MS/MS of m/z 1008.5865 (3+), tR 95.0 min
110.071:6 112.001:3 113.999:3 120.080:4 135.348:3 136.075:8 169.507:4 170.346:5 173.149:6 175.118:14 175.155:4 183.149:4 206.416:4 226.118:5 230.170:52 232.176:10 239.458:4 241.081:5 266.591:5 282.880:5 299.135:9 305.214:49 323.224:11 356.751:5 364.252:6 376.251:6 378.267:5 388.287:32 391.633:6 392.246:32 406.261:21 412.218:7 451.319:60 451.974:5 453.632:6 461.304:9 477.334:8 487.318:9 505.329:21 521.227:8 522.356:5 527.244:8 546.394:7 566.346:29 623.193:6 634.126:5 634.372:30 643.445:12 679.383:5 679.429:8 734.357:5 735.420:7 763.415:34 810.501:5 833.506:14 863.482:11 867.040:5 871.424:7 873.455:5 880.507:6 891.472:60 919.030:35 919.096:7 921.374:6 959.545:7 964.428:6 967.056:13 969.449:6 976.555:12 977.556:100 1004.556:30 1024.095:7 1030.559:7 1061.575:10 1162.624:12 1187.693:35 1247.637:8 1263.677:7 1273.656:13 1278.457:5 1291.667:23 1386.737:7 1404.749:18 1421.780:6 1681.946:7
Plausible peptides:
1. [TMTpro]-SIEEQLGTEIK[TMTpro]PIPSNIDK[TMTpro]: very high
Modifications: a TMTpro tag on the N-terminus, a TMTpro tag on K11 and a TMTpro tag on K19; Molecular formula: C116[13C]21H230N26[15N]6O42; Theoretical neutral mass: 3022.7372 Da; Matched intensity: 66%; Observed mass: 3022.738 Da; Order taken from the database: P12-I13, S15-N16
Explained peaks: {"internal PSN": 299.135, "cleaved tag": 305.214, "a1": 364.252, "b1": 392.246, "internal IPSN": 412.218, "y1": 451.319, "a2": 477.334, "b2-H2O": 487.318, "b2": 505.329, "internal PSNID": 527.244, "internal IK[TMTpro]": 546.394, "y2": 566.346, "b3": 634.372, "internal IK[TMTpro]P": 643.445, "y3": 679.429, "a4": 735.420, "b4": 763.415, "y9 2+": 810.501, "y5-NH3": 863.482, "y10 2+": 867.040, "b5-H2O": 873.455, "y5": 880.507, "b5": 891.472, "b11 2+": 919.030, "y6-H2O": 959.545, "a6": 976.555, "y6": 977.556, "b6": 1004.556, "b13 2+": 1024.095, "b7": 1061.575, "b8": 1162.624, "y8": 1187.693, "a9": 1263.677, "b9-H2O": 1273.656, "b9": 1291.667, "b10-H2O": 1386.737, "b10": 1404.749}

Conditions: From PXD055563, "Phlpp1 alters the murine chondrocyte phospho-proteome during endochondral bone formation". The sample was prepared from Mus musculus. Proteins were cut into peptides with trypsin. For these measurements the instrument was Orbitrap Fusion Lumos.